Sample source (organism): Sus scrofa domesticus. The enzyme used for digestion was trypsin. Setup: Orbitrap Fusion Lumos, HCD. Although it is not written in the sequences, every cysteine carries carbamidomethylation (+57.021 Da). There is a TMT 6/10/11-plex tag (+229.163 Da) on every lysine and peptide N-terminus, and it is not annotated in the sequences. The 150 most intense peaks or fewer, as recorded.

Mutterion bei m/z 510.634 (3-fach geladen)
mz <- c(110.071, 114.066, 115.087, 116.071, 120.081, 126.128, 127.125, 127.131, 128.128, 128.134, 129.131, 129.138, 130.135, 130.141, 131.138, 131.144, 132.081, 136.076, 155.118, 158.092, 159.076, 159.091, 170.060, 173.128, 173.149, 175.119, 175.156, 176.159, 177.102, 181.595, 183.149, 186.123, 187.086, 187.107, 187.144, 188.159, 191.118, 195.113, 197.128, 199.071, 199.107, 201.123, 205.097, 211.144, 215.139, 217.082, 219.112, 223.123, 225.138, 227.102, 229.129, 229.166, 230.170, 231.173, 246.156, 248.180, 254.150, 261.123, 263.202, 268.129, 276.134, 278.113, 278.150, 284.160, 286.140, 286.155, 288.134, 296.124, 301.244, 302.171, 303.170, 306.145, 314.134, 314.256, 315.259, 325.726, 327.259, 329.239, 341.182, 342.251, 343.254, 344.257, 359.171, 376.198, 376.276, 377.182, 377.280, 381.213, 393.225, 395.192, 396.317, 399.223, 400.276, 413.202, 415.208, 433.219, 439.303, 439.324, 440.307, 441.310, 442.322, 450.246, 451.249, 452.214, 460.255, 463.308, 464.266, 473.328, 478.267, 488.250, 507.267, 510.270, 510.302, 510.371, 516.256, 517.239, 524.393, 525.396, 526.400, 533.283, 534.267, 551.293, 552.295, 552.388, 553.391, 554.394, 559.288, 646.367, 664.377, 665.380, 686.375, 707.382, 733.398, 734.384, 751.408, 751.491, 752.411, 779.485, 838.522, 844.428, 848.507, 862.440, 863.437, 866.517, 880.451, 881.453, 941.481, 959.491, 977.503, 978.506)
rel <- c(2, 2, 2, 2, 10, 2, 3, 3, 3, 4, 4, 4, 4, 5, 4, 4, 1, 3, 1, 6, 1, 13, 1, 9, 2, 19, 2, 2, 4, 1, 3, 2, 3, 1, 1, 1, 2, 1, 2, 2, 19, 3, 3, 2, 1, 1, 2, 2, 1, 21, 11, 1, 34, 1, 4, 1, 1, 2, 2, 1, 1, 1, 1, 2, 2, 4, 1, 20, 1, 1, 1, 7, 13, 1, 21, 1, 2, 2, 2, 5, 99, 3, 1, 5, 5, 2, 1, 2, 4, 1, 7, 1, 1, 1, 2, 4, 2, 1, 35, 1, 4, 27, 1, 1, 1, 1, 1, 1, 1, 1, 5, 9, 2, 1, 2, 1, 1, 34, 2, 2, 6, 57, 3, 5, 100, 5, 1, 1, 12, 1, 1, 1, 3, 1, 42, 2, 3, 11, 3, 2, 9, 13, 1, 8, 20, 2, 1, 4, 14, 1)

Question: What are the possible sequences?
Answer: LPIPESITGFAR
Reliability: firm, 99%

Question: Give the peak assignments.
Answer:
  553.39 b3
  343.25 b1
  551.29 y5
  751.41 y7
  440.31 b2
  230.17 intact tag
  525.40 a3
  450.25 y4
  227.10 int. PE
  315.26 a1
  296.12 int. PES-H2O
  880.45 y8
  175.12 y1
  199.11 int. PE-CO
  977.50 y9
  314.13 int. PES
  862.44 y8-H2O
  664.38 y6
  779.49 b5
  229.13 y2-NH3
  120.08 imm F
  848.51 b6-H2O
  173.13 int. SI-CO
  866.52 b6
  306.15 int. TGF
  158.09 y1-NH3
  534.27 y5-NH3
  554.39 b3 isotope
  130.14 tag reporter
  376.20 y3-NH3
  129.14 tag reporter
  393.23 y3
  177.10 int. GF-CO
  129.13 tag reporter
  959.49 y9-H2O
  246.16 y2
  433.22 y4-NH3
  128.13 tag reporter
  131.14 tag reporter
  131.14 tag reporter
  130.14 tag reporter
  733.40 y7-H2O
  183.15 int. PI-CO
  838.52 a6
  752.41 y7 isotope
  205.10 int. GF
  128.13 tag reporter
  127.13 tag reporter
  552.30 y5 isotope
  127.13 tag reporter
  201.12 int. SI
  344.26 b1 isotope
  751.49 a5
  377.18 int. TGFA
  197.13 int. IT-H2O
  533.28 y5-H2O
  881.45 y8 isotope
  126.13 tag reporter
  219.11 int. FA
  199.07 int. ES-H2O
  211.14 int. PI
  191.12 int. FA-CO
  526.40 a3 isotope
  284.16 int. SIT-H2O
  441.31 b2 isotope
  863.44 y8-H2O isotope
  276.13 int. GFA
  217.08 int. ES
  978.51 y9 isotope
  215.14 int. IT
  302.17 int. SIT
  451.25 y4 isotope
  288.13 int. TGF-H2O
  159.08 int. TG
  187.14 int. IT-CO
  646.37 y6-H2O
  734.38 y7-NH3
  665.38 y6 isotope
  231.17 intact tag isotope

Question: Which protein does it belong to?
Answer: CDGSH iron-sulfur domain-containing protein 2 (CISD2, F1S108), residues 21 to 32.

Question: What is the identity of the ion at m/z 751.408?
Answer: What appears at m/z 751.408 is y7, namely the last 7 residues (SITGFAR), charge 1+.

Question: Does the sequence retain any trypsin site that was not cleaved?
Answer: None were missed.